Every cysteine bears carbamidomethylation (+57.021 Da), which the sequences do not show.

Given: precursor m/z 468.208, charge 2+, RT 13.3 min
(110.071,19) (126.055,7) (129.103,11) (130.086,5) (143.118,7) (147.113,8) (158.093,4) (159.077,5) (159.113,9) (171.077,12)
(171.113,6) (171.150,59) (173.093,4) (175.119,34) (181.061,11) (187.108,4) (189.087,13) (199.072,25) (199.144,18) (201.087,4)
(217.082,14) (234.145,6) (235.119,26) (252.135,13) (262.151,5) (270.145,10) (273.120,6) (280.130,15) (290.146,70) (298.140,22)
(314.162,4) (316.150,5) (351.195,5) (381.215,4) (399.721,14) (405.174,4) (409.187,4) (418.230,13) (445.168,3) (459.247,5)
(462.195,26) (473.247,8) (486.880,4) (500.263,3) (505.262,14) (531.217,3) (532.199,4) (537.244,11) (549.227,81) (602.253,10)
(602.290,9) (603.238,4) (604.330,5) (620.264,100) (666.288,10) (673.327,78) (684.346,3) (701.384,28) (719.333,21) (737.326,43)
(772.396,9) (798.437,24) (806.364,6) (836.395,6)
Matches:
#1 ESVASGDDR	0.99
Protein match: Microtubule-associated protein 1B (MAP1B, P46821)
Position in protein: 991-999
Protein's organism: Homo sapiens
Neutral mass: 934.401 Da
Order taken from the database: none
Ion assignments:
143.118: int VA-28
158.093: y1-17
159.077: int AS
159.113: int SV-28
171.113: int VA
175.119: y1
187.108: int SV
189.087: a2
199.072: b2-18
217.082: b2
273.120: y2-17
290.146: y2
298.140: b3-18
316.150: b3
405.174: y3
445.168: y4-17
462.195: y4
531.217: y5-18
532.199: y5-17
549.227: y5
602.253: y6-18
603.238: y6-17
620.264: y6
719.333: y7
806.364: y8

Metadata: The origin of the sample is Homo sapiens. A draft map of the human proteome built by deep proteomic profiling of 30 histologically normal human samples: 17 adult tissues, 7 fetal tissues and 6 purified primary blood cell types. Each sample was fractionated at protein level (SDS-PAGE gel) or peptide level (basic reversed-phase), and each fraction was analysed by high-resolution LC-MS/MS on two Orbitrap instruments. Conditions of this sample: clinical group: histologically normal; time: adult; material: frontal cortex; extract: SDS-PAGE gel protein fractionation; method: gel fractionation, LTQ Orbitrap Elite; fraction: 02. Proteins were digested with trypsin. Fragmentation was done with HCD.